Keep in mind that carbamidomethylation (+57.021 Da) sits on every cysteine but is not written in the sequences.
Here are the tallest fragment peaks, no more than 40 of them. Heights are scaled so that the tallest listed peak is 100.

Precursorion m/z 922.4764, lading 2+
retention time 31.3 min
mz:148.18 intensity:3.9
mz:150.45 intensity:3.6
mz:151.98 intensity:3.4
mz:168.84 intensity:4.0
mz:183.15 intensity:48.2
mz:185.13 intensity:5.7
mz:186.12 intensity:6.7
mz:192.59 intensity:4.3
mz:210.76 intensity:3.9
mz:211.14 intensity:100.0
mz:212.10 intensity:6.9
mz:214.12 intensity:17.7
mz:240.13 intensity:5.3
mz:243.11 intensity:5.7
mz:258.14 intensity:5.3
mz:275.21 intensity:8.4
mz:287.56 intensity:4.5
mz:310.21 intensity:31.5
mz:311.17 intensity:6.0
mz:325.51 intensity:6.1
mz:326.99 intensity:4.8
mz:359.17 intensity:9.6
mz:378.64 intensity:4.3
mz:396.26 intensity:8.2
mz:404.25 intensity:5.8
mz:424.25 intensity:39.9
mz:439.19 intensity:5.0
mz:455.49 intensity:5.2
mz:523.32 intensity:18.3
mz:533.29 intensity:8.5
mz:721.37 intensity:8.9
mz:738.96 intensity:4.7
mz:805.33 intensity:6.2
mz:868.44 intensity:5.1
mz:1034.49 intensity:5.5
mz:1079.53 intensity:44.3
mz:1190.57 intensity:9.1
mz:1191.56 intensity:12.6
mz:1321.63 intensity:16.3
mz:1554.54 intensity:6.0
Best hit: [+26.0157]-LAVNVNQPNFSTEEKK
Chance of being right: 90%
Modifications: an acetaldehyde adduct on the N-terminus
Monoisotopic mass: 1842.9476 Da
Intensity explained: 80%
Backbone bonds with an ion: 10 of 15
Protein's organism: Flavobacterium johnsoniae
Residues whose order the peaks leave open: L1-A2, N6-Q7, P8-N9, S11-T12
Assignments: a2 (183.15); internal VN-CO (186.12); b2 (211.14); internal PN (212.10); internal VN (214.12); internal EK-H2O (240.13); internal NQ (243.11); internal EK (258.14); y2 (275.21); b3 (310.21); internal PNF (359.17); a4 (396.26); y3 (404.25); b4 (424.25); b5 (523.32); y4 (533.29); y6 (721.37); y7 (868.44); y9 (1079.53); y10-NH3 (1190.57); y11 (1321.63)

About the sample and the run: The sample under study is from Flavobacterium johnsoniae UW101. Recorded for this sample: strain: UW101; material: soluble fraction; extract: SDS-PAGE gel bands, trypsin digest. The proteins underwent trypsin digestion. Analysis was carried out on Orbitrap Fusion Lumos.